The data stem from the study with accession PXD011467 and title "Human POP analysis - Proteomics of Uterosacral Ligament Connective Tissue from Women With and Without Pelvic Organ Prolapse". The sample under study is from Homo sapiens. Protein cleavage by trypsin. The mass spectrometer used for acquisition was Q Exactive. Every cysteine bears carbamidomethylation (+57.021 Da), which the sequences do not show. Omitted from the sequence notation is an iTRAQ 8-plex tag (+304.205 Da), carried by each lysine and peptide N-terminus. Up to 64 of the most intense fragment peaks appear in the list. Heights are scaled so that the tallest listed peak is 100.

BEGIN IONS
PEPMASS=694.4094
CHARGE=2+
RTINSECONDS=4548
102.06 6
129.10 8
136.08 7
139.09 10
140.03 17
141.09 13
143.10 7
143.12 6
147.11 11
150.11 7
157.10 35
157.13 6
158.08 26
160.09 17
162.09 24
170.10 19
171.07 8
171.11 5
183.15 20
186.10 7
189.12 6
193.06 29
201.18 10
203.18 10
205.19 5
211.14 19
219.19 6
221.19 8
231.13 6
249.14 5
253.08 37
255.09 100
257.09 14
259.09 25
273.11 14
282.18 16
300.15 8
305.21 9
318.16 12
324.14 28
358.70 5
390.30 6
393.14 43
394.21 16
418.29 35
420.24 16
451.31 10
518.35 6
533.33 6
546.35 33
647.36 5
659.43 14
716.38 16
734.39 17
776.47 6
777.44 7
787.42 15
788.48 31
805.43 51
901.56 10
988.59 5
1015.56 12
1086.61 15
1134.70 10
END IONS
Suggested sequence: DLGGSAPLAIGL (confidence 0.99)
Elemental formula: C55[13C]7H106N15[15N]O19 | Precursor mass error: +1.2 ppm | Cleavages seen: 8 of 11 | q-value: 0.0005 | Organism: Homo sapiens | Precursor neutral mass: 1386.804 Da
Ion assignments: 805.43: b6, 734.39: b5, 716.38: b5-H2O, 420.24: b1, 1086.61: b9, 787.42: b6-H2O, 1015.56: b8, 777.44: a6, 189.12: y2, 533.33: b2, 171.11: y2-H2O, 647.36: b4